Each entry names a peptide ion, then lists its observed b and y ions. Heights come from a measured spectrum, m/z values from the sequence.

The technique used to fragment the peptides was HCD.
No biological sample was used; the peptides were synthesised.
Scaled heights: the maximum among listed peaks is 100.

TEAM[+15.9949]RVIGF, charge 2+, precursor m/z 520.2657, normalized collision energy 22
166.0863:27 "y1"
223.1077:85 "y2"
231.0975:42 "b2"
302.1347:6 "b3"
336.1918:13 "y3"
352.6734:15 "b6++"
405.2206:12 "y7++"
409.2155:28 "b7++"
435.2602:1 "y4"
437.7262:17 "b8++"
449.1701:2 "b4"
469.7419:3 "y8++"
591.3613:6 "y5"
605.2712:4 "b5"
704.3396:31 "b6"
738.3967:12 "y6"
809.4338:72 "y7"
817.4236:100 "b7"
874.4451:24 "b8"
938.4764:2 "y8"

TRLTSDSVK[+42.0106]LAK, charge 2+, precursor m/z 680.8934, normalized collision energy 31
147.1128:57 "y1"
218.1499:78 "y2"
258.1561:10 "b2"
331.2340:43 "y3"
371.2401:3 "b3"
381.1931:1 "b7++"
430.7273:1 "b8++"
472.2878:4 "b4"
501.3395:25 "y4"
515.7800:59 "b9++"
559.3198:2 "b5"
572.3220:10 "b10++"
600.4079:3 "y5"
607.8406:3 "b11++"
630.3695:2 "y11++"
674.3468:58 "b6"
687.4399:29 "y6"
761.3788:17 "b7"
802.4669:4 "y7"
860.4472:59 "b8"
889.4989:7 "y8"
990.5466:12 "y9"
1030.5527:100 "b9"
1103.6306:15 "y10"
1143.6368:51 "b10"
1214.6740:48 "b11"

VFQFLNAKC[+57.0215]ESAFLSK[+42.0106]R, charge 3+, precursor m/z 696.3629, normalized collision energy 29
175.1190:8 "y1"
247.1441:26 "b2"
273.1739:2 "y4++"
345.2245:6 "y2"
346.7081:8 "y5++"
375.2027:25 "b3"
432.2565:41 "y3"
522.2711:6 "b4"
545.3406:45 "y4"
619.3054:2 "b10++"
634.3268:13 "y10++"
635.3552:5 "b5"
662.8214:2 "b11++"
669.8453:12 "y11++"
692.4090:55 "y5"
698.3399:2 "b12++"
726.8668:39 "y12++"
763.4461:20 "y6"
783.4089:46 "y13++"
820.4352:5 "b7"
850.4781:29 "y7"
856.9431:100 "y14++"
920.9724:66 "y15++"
979.5208:13 "y8"
994.5065:29 "y16++"
1108.5608:2 "b9"
1139.5514:32 "y9"
1237.6034:2 "b10"
1267.6464:7 "y10"
1338.6835:2 "y11"
1395.6726:1 "b12"

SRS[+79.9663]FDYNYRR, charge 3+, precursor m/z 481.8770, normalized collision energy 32
175.1190:17 "y1"
244.1404:6 "b2"
247.6453:5 "y3++"
304.6668:3 "y4++"
386.1985:100 "y5++"
411.1388:2 "b3"
443.7119:4 "y6++"
494.2834:1 "y3"
517.2462:12 "y7++"
608.3263:2 "y4"
673.2341:16 "b5"
836.2975:2 "b6"

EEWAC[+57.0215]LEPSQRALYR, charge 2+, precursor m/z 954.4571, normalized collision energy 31
175.1190:46 "y1"
259.0925:15 "b2"
338.1823:7 "y2"
445.1718:17 "b3"
451.2664:4 "y3"
495.7776:82 "y8++"
516.2089:16 "b4"
522.3035:13 "y4"
560.2989:7 "y9++"
616.8409:9 "y10++"
676.2396:9 "b5"
696.8563:12 "y11++"
732.3748:8 "y12++"
789.3236:8 "b6"
825.4145:100 "y13++"
889.9358:48 "y14++"
918.3662:17 "b7"
990.5479:43 "y8"
1119.5906:6 "y9"
1232.6746:3 "y10"
1386.6107:6 "b11"
1392.7052:4 "y11"
1457.6478:3 "b12"
1463.7423:3 "y12"
1570.7318:5 "b13"
1733.7952:18 "b14"